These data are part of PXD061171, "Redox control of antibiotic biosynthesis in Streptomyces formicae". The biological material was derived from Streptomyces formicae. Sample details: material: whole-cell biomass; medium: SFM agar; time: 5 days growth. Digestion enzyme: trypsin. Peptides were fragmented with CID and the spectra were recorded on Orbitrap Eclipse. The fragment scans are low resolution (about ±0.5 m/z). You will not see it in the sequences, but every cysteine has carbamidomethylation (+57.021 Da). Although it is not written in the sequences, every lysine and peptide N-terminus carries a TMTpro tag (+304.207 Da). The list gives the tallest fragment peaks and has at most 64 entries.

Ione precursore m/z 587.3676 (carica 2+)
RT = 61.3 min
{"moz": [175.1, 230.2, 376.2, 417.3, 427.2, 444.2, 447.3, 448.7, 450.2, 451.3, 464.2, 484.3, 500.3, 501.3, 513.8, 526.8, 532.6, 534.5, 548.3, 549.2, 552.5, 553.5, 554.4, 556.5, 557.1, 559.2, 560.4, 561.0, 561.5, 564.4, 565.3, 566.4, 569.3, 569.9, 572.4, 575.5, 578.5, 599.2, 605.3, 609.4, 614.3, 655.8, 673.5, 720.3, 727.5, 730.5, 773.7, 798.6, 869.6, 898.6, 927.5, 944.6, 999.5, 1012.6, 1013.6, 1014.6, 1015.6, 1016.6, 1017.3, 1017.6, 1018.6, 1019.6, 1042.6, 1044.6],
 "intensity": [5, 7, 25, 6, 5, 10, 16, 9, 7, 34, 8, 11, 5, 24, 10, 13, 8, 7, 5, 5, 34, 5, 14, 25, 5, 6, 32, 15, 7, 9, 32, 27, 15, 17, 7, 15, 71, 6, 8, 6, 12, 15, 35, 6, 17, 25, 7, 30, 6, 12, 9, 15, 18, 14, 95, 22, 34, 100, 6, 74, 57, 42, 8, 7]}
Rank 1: AALLGPATR (almost certain)
Monoisotopic mass: 1172.7202 Da
Precursor mass error: +0.4 ppm
Explained intensity: 28%
Bond coverage: 7 of 8
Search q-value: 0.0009
Taxon: Streptomyces formicae
Precursor neutral mass: 1172.721 Da
Assignments: y1 (175.1) | b1 (376.2) | y4-NH3 (427.2) | y4 (444.2) | b2 (447.3) | y5-NH3 (484.3) | y5 (501.3) | b3 (560.4) | prec-H2O++ (578.5) | y6 (614.3) | b4 (673.5) | y7 (727.5) | b5 (730.5) | y8 (798.6) | b7 (898.6) | b8 (999.5)